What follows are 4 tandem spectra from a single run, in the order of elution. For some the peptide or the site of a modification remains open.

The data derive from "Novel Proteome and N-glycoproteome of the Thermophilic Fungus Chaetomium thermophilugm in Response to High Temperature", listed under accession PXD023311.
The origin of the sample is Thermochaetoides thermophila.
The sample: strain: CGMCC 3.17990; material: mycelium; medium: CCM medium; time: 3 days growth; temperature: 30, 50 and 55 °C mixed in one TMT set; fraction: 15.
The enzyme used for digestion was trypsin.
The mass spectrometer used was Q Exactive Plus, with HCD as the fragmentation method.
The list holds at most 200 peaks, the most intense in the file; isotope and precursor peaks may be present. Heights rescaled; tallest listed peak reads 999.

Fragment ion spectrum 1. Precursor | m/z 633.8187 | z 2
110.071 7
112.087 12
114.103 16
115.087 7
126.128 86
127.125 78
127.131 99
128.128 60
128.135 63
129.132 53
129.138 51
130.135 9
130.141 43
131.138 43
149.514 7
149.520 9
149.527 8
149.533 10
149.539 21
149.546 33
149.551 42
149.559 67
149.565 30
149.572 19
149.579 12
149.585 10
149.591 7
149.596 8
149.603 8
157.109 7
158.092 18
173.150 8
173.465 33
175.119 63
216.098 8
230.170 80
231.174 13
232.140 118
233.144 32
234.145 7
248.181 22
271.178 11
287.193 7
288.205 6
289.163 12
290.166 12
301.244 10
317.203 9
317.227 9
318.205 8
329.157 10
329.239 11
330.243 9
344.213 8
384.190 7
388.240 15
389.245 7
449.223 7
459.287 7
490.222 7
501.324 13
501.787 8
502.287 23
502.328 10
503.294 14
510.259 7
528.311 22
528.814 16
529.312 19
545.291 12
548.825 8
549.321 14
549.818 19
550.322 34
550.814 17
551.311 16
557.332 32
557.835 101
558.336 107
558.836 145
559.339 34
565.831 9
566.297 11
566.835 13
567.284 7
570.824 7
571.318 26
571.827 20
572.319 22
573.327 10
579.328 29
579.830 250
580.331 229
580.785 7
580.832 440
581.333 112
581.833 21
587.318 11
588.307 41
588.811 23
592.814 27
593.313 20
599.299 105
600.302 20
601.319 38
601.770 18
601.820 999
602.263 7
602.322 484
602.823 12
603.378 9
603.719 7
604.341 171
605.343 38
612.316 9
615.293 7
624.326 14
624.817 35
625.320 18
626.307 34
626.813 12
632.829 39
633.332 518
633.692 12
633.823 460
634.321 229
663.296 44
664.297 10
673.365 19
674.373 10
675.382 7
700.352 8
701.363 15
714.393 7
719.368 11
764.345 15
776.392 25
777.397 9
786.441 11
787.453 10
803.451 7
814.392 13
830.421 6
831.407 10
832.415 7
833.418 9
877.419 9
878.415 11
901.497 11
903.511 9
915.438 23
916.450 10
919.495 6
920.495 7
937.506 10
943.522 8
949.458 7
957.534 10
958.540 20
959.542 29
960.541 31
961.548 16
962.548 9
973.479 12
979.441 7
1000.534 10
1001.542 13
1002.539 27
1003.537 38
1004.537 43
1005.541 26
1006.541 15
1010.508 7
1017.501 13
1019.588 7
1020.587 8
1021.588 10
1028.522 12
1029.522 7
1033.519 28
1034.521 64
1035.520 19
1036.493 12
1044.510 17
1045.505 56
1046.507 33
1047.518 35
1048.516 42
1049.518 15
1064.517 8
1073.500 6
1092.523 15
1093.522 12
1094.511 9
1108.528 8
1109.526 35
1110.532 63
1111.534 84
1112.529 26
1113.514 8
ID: [TMT6plex]-GGM[Oxidation]GN[Deamidated]TNTLR
Match confidence: more likely than not
Peaks accounted for: 601.82 = prec-CH4SO²⁺, 602.32 = prec-CH4SO²⁺+i, 633.82 = prec²⁺, 634.32 = prec²⁺+i, 604.34 = y5, 599.30 = b5-CH4SO, 127.13 = reporter, 126.13 = reporter, 230.17 = whole tag, 127.13 = reporter, 175.12 = y1, 128.14 = reporter, 128.13 = reporter, 129.13 = reporter, 129.14 = reporter, 663.30 = b5, 130.14 = reporter, 131.14 = reporter, 605.34 = y5+i, 624.82 = prec-H2O²⁺, 776.39 = y7, 915.44 = b8-CH4SO, 600.30 = b5-CH4SO+i, 158.09 = y1-NH3, 625.32 = prec-H2O²⁺+i, 701.36 = y6-H2O, 764.35 = b6, 1092.52 = b9, 814.39 = b7-CH4SO, 231.17 = whole tag+i, 112.09 = immonium R-NH3, 1028.52 = b9-CH4SO, 1093.52 = b9+i, 602.82 = prec-CH4SO²⁺+2i, 587.32 = y5-NH3, 719.37 = y6, 271.18 = y2-NH3, 916.45 = y9-CH4SO, 664.30 = b5+i, 130.14 = reporter, 777.40 = y7+i, 700.35 = b6-CH4SO, 344.21 = b2, 1029.52 = b9-CH4SO+i, 157.11 = y1-H2O, 287.19 = b1, 979.44 = b8, 288.21 = y2

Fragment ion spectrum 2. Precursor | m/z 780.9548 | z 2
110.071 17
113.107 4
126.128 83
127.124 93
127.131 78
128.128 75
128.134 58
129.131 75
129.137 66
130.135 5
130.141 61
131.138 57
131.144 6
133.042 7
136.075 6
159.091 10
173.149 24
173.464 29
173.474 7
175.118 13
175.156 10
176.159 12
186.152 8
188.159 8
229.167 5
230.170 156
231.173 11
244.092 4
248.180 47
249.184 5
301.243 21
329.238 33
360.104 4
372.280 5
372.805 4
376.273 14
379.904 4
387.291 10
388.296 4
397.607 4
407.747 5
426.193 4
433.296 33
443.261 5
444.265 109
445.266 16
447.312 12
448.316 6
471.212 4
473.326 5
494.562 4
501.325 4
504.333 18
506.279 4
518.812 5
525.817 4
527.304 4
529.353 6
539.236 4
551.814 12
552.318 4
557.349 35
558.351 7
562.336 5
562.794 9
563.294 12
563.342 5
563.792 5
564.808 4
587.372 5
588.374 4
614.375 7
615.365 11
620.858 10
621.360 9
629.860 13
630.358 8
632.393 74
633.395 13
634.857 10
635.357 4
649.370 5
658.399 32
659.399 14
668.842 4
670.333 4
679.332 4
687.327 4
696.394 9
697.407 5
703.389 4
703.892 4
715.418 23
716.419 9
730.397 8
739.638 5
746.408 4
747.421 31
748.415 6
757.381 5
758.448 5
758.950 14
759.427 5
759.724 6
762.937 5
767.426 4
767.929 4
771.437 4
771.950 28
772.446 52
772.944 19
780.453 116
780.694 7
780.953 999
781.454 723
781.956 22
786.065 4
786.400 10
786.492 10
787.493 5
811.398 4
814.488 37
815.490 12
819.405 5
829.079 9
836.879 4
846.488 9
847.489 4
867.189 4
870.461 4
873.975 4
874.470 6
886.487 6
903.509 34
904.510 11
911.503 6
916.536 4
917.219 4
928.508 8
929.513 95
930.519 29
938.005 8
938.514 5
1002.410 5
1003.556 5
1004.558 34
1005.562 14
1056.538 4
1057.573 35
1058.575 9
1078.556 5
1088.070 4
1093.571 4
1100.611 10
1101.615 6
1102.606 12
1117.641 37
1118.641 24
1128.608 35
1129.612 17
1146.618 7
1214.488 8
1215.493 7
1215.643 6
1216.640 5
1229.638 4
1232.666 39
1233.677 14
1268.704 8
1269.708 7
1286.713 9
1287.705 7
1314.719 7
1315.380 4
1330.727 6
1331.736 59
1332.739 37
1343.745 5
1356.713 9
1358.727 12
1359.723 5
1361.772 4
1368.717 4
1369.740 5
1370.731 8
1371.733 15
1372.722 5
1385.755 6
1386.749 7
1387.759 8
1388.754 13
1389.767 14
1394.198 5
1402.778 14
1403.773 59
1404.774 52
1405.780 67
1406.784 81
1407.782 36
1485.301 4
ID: unassigned

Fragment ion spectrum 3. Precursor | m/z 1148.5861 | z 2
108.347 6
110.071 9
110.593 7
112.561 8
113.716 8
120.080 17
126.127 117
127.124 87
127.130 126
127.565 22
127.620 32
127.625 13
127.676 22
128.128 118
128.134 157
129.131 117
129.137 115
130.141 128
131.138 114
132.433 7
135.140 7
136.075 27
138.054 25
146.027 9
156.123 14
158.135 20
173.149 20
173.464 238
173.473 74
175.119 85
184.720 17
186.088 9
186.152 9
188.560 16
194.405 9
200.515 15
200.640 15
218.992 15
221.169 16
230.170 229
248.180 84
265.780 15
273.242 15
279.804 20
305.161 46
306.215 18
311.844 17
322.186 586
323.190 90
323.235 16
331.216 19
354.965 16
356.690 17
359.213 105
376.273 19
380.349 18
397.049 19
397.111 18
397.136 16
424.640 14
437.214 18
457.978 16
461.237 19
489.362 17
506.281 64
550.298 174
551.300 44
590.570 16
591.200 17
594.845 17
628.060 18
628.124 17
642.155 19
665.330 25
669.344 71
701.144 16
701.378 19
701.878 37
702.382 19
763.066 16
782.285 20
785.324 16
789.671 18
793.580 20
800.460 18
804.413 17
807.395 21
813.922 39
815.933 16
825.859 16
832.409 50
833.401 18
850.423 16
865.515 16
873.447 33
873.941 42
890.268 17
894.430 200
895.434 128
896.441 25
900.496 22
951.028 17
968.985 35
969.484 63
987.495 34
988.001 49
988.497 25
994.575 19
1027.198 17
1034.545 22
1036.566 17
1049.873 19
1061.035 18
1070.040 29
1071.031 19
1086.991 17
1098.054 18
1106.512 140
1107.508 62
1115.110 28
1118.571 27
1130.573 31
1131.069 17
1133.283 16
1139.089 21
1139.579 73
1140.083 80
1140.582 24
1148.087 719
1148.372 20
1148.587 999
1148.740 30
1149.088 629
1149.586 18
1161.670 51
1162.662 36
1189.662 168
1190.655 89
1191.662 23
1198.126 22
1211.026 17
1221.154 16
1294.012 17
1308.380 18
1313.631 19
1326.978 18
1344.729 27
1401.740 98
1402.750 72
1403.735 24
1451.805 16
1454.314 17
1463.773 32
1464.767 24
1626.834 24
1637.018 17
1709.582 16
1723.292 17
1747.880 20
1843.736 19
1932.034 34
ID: [TMT6plex]-EFYYK[TMT6plex]PDSAADLDFR with an M+1 precursor
Match confidence: almost certain
Modified residues: a TMT 6/10/11-plex tag on the N-terminus and a TMT 6/10/11-plex tag on K5 | Bond coverage: 12 of 14 | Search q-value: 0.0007 | Protein match: Large ribosomal subunit protein mL46 (CTHT_0026130, G0S6B2)
Peaks accounted for: 1148.59 = prec²⁺+i, 1148.09 = prec²⁺, 1149.09 = prec²⁺+2i, 322.19 = y2, 230.17 = whole tag, 894.43 = y8, 550.30 = y4, 1189.66 = b5, 128.13 = reporter, 1106.51 = y10, 895.43 = y8+i, 130.14 = reporter, 127.13 = reporter, 128.13 = reporter, 126.13 = reporter, 129.13 = reporter, 129.14 = reporter, 131.14 = reporter, 359.21 = b1, 1401.74 = b7, 323.19 = y2+i, 1190.66 = b5+i, 127.12 = reporter, 175.12 = y1, 1140.08 = prec-NH3²⁺+i, 1139.58 = prec-NH3²⁺, 1402.75 = b7+i, 669.34 = b3, 506.28 = b2, 969.48 = y14²⁺+i, 1107.51 = y10+i, 1161.67 = a5, 832.41 = b4, 988.00 = b13²⁺+i, 305.16 = y2-NH3, 551.30 = y4+i, 873.94 = b11²⁺+i, 813.92 = y12²⁺, 701.88 = b7²⁺+i, 968.99 = y14²⁺, 987.50 = b13²⁺, 873.45 = b11²⁺, 1463.77 = y11, 136.08 = immonium Y, 988.50 = b13²⁺+2i, 896.44 = y8+2i, 665.33 = y5, 1626.83 = y12, 1140.58 = prec-NH3²⁺+2i, 1464.77 = y11+i, 1191.66 = b5+2i, 807.40 = y7, 1139.09 = prec-H2O²⁺, 701.38 = b7²⁺, 702.38 = b7²⁺+2i, 331.22 = a1, 437.21 = y3, 1149.59 = prec²⁺+3i, 1061.04 = b14²⁺, 804.41 = a4, 120.08 = immonium F, 815.93 = b10²⁺

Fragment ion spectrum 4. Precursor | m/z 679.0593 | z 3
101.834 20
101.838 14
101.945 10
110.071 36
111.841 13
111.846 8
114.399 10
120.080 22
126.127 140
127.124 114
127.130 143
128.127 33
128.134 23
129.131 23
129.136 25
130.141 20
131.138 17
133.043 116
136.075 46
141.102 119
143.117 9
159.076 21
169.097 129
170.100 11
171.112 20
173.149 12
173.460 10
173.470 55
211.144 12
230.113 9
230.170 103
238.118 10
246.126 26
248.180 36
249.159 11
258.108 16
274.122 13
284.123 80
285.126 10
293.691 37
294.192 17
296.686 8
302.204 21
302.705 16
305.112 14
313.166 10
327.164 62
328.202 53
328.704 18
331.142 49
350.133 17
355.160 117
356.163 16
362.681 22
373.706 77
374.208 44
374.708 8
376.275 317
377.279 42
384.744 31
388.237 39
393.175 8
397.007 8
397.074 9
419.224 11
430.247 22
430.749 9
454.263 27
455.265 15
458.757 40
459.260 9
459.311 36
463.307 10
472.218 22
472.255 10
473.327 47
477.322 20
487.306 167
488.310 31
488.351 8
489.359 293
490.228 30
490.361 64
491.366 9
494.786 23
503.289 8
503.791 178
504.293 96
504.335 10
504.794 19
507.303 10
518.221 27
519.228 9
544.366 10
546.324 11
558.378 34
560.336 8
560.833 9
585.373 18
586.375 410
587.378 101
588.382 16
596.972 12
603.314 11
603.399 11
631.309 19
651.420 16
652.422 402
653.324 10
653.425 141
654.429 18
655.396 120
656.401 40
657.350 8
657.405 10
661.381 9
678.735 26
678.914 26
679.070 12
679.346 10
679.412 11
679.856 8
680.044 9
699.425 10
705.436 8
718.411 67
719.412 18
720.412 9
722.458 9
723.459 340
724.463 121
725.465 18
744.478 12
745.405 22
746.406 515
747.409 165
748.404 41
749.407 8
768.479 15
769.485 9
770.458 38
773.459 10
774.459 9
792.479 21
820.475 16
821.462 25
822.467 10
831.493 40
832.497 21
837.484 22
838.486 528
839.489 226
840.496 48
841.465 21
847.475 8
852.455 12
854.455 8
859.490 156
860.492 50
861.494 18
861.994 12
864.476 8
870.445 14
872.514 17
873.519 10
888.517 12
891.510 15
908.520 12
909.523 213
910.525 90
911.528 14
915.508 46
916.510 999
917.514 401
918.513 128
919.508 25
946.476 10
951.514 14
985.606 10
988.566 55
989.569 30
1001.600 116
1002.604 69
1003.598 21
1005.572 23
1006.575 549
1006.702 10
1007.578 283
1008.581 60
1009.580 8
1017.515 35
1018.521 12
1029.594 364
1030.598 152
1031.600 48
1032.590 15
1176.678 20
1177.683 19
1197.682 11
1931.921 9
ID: [TMT6plex]-GTVVC[Carbamidomethyl]IGLPAN[Deamidated]AYLK[TMT6plex]
Match confidence: almost certain
Modified residues: a TMT 6/10/11-plex tag on the N-terminus, carbamidomethylation on C5, deamidation on N11 and a TMT 6/10/11-plex tag on K15 | Bond coverage: 13 of 14 | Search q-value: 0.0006 | Protein match: alcohol dehydrogenase (CTHT_0004620, G0RXX4)
Peaks accounted for: 916.51 = b7, 1006.58 = y7, 838.49 = y5, 746.41 = b5, 586.38 = b4, 652.42 = y3, 917.51 = b7+i, 1029.59 = b8, 723.46 = y4, 376.28 = y1, 489.36 = y2, 1007.58 = y7+i, 839.49 = y5+i, 909.52 = y6, 503.79 = y7²⁺, 487.31 = b3, 747.41 = b5+i, 859.49 = b6, 1030.60 = b8+i, 127.13 = reporter, 653.43 = y3+i, 126.13 = reporter, 169.10 = int(PA), 918.51 = b7+2i, 724.46 = y4+i, 141.10 = int(PA-CO), 355.16 = int(PAN[Deamidated]A), 133.04 = immonium C(cam), 1001.60 = a8, 127.12 = reporter, 230.17 = whole tag, 587.38 = b4+i, 504.29 = y7²⁺+i, 910.53 = y6+i, 284.12 = int(PAN[Deamidated]), 1002.60 = a8+i, 718.41 = a5, 490.36 = y2+i, 1008.58 = y7+2i, 860.49 = b6+i, 331.14 = int(C[Carbamidomethyl]IG), 1031.60 = b8+2i, 840.50 = y5+2i, 136.08 = immonium Y, 377.28 = y1+i, 831.49 = a6, 388.24 = b2, 459.31 = a3, 558.38 = a4, 128.13 = reporter, 488.31 = b3+i, 518.22 = int(PAN[Deamidated]AY), 246.13 = int(C[Carbamidomethyl]I-CO), 821.46 = y5-NH3, 919.51 = b7+3i, 129.14 = reporter, 128.13 = reporter, 129.13 = reporter, 832.50 = a6+i, 130.14 = reporter, 1176.68 = y9, 171.11 = int(IG), 504.79 = y7²⁺+2i, 1177.68 = y9+i, 631.31 = int(PAN[Deamidated]AYL), 654.43 = y3+2i, 861.49 = b6+2i, 719.41 = a5+i, 725.47 = y4+2i, 350.13 = int(N[Deamidated]AY), 131.14 = reporter, 356.16 = int(PAN[Deamidated]A)+i, 588.38 = b4+2i, 258.11 = int(AN[Deamidated]A), 911.53 = y6+2i, 274.12 = int(C[Carbamidomethyl]I), 211.14 = int(LP), 888.52 = a7, 170.10 = int(PA)+i, 1197.68 = b10, 285.13 = int(PAN[Deamidated])+i, 822.47 = y5-NH3+i, 472.26 = int(VVC[Carbamidomethyl]I), 720.41 = a5+2i, 143.12 = int(IG-CO), 560.83 = y8²⁺+i, 491.37 = y2+2i, 519.23 = int(PAN[Deamidated]AY)+i, 560.34 = y8²⁺, 1009.58 = y7+3i